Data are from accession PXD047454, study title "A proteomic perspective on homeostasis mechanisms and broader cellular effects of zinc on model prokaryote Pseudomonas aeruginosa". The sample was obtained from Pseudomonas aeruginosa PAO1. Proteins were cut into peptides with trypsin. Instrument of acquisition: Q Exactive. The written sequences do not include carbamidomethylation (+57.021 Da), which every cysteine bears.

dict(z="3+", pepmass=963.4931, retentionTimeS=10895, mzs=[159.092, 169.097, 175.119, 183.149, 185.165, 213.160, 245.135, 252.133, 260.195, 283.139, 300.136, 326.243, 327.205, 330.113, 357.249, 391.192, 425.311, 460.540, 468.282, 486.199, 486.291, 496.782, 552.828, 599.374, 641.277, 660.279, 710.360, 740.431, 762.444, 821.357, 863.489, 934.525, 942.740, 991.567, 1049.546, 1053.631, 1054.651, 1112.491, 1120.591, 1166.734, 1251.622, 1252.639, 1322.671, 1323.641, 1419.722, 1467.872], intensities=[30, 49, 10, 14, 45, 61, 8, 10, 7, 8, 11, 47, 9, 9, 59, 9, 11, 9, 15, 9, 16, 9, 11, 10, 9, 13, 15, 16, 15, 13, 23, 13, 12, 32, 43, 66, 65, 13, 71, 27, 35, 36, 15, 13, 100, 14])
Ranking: {"VILVNSNPATIMTDPAMADATYIEPIK": "secure"}
Modifications: none | Calculated mass: 2887.4711 Da | Mass error: -4.7 ppm | Intensity explained: 65% | Bonds covered: 16 of 26 | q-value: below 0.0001 | Species: Pseudomonas aeruginosa
Ions assigned: 260.195 y(2), 357.249 y(3), 486.291 y(4), 599.374 y(5), 762.444 y(6), 863.489 y(7), 934.525 y(8), 1049.546 y(9), 1120.591 y(10), 1251.622 y(11), 1322.671 y(12), 1419.722 y(13), 710.360 y(13)++, 213.160 b(2), 326.243 b(3), 425.311 b(4), 740.431 b(7), 468.282 y(4)-H2O, 991.567 b(10)-H2O, 185.165 a(2), 169.097 internal PA, 283.139 internal NPA, 300.136 internal PAM, 327.205 internal LVN, 486.199 internal PAMAD